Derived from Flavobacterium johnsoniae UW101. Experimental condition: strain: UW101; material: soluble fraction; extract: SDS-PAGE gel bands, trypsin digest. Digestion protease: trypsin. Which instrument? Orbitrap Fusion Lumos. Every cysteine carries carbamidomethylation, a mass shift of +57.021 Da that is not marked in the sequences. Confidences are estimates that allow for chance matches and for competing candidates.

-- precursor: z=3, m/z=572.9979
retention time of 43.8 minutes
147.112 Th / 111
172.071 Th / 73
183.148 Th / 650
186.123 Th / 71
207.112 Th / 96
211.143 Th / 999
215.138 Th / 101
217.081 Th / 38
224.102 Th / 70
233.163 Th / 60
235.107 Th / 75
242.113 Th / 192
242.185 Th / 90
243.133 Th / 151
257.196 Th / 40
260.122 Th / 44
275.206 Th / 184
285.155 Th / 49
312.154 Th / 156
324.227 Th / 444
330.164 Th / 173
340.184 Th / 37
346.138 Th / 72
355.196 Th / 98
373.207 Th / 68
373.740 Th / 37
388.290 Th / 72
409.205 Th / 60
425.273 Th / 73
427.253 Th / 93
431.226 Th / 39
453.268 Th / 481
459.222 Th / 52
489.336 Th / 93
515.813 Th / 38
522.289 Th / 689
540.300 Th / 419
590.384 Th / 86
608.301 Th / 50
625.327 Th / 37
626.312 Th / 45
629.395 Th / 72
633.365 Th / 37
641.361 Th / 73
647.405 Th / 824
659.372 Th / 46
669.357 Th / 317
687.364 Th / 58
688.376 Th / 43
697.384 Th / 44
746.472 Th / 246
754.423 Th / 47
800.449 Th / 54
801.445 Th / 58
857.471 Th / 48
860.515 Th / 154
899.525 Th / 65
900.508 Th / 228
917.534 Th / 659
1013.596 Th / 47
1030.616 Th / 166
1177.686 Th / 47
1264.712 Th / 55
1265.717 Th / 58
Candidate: [Delta:H(2)C(2)]-LALESFLGNVGTTLKK - 0.90
Precursor mass error: -6.0 ppm
Explained intensity: 90%
Cleavages seen: 14 of 15
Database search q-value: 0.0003
Species: Flavobacterium johnsoniae
Observed mass: 1715.972 Da
Fragment matches:
147.112: y1
172.071: internal GN
183.148: a2
207.112: internal SF-CO
211.143: b2
215.138: internal TL
217.081: internal ES
235.107: internal SF
242.113: internal GTT-H2O
242.185: internal LK
243.133: internal LE
257.196: y2-H2O
260.122: internal GTT
275.206: y2
285.155: internal LGN
312.154: internal LES-H2O
324.227: b3
330.164: internal LES
373.207: internal GTTL
373.740: y7++
388.290: y3
425.273: a4
453.268: b4
489.336: y4
515.813: y10++
522.289: b5-H2O
540.300: b5
590.384: y5
629.395: y6-H2O
647.405: y6
659.372: a6
669.357: b6-H2O
687.364: b6
688.376: y13-H2O++
697.384: y13++
746.472: y7
800.449: b7
857.471: b8
860.515: y8
899.525: y9-H2O
900.508: y9-NH3
917.534: y9
1013.596: y10-NH3
1030.616: y10
1177.686: y11
1264.712: y12
1265.717: y12 isotope